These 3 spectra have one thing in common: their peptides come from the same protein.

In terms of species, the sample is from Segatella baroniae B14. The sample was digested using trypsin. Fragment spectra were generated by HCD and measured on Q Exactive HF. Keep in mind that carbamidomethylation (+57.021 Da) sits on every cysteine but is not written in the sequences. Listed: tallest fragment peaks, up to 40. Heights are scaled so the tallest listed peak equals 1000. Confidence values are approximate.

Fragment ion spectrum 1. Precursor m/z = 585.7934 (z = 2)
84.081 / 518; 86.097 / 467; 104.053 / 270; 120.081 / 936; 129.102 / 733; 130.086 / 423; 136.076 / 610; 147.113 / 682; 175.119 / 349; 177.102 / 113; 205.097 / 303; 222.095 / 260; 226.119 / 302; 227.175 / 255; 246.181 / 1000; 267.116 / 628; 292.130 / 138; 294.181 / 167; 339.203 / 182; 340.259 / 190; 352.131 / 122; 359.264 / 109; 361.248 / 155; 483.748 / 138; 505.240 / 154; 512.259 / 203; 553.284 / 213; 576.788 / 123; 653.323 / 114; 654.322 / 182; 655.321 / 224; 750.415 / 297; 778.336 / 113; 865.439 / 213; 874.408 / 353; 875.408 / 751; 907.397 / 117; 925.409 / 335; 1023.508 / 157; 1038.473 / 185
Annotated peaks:
* 84.081 = imm K-NH3
* 120.081 = imm F
* 129.102 = y1-H2O
* 130.086 = y1-NH3
* 147.113 = y1
* 177.102 = a2
* 205.097 = b2
* 246.181 = y2
* 483.748 = y9²⁺
* 512.259 = y10²⁺
* 576.788 = precursor-H2O²⁺
* 750.415 = y7
* 865.439 = y8
* 907.397 = b9-H2O
* 925.409 = b9
* 1023.508 = y10
Candidate: FGTDGGKFDVK [0.99]

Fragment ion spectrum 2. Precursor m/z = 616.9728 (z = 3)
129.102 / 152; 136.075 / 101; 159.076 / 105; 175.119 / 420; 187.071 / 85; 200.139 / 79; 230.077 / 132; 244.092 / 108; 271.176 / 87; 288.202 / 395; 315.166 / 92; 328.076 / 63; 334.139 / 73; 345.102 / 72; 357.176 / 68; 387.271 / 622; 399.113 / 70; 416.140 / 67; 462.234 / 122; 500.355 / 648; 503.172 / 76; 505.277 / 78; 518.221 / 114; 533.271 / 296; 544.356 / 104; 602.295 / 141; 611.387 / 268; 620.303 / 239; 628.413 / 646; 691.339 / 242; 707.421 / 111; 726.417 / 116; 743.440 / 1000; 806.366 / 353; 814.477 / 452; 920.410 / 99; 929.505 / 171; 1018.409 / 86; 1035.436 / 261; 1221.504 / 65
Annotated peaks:
* 159.076 = int AS
* 175.119 = y1
* 187.071 = int AD
* 200.139 = b2
* 230.077 = int DN
* 244.092 = int DQ
* 271.176 = y2-NH3
* 288.202 = y2
* 315.166 = b3
* 334.139 = int ADF
* 345.102 = int DND
* 357.176 = int DQL
* 387.271 = y3
* 416.140 = int ADND
* 462.234 = b4
* 500.355 = y4
* 505.277 = a5
* 518.221 = b10²⁺
* 533.271 = b5
* 602.295 = b6-H2O
* 611.387 = y5-NH3
* 620.303 = b6
* 628.413 = y5
* 691.339 = b7
* 726.417 = y6-NH3
* 743.440 = y6
* 806.366 = b8
* 814.477 = y7
* 920.410 = b9
* 929.505 = y8
* 1018.409 = b10-NH3
* 1035.436 = b10
* 1221.504 = b12
Candidate: KADFASADNDADQLVLR [0.99]

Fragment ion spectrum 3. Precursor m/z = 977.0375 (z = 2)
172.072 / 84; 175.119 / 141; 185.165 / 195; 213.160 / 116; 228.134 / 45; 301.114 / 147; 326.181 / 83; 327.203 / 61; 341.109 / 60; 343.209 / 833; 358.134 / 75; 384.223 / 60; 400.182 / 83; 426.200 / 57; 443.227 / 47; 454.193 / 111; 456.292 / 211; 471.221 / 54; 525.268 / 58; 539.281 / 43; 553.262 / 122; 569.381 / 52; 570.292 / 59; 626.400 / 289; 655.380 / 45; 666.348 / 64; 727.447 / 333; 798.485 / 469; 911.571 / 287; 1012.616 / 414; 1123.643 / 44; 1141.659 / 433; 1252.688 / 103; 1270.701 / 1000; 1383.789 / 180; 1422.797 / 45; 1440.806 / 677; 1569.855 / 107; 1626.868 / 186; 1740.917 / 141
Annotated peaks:
* 172.072 = int NG
* 175.119 = y1
* 185.165 = a2
* 213.160 = b2
* 228.134 = int IN
* 301.114 = int NGE
* 326.181 = y3-NH3
* 327.203 = b3
* 343.209 = y3
* 358.134 = int NGEG
* 384.223 = b4
* 456.292 = y4
* 553.262 = b6-NH3
* 569.381 = y5
* 570.292 = b6
* 626.400 = y6
* 666.348 = b7-NH3
* 727.447 = y7
* 798.485 = y8
* 911.571 = y9
* 1012.616 = y10
* 1123.643 = y11-H2O
* 1141.659 = y11
* 1252.688 = y12-H2O
* 1270.701 = y12
* 1383.789 = y13
* 1422.797 = y14-H2O
* 1440.806 = y14
* 1569.855 = y15
* 1626.868 = y16
* 1740.917 = y17
Candidate: VINGEGIEETLATGLIPAR [0.99]

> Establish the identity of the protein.
Pectinesterase family (PBR_1877, D8DUX3).

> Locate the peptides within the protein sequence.
FGTDGGKFDVK (123-133), VINGEGIEETLATGLIPAR (134-152), KADFASADNDADQLVLR (393-409).

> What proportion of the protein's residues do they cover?
covered=47; length=1117 residues; coverage=4%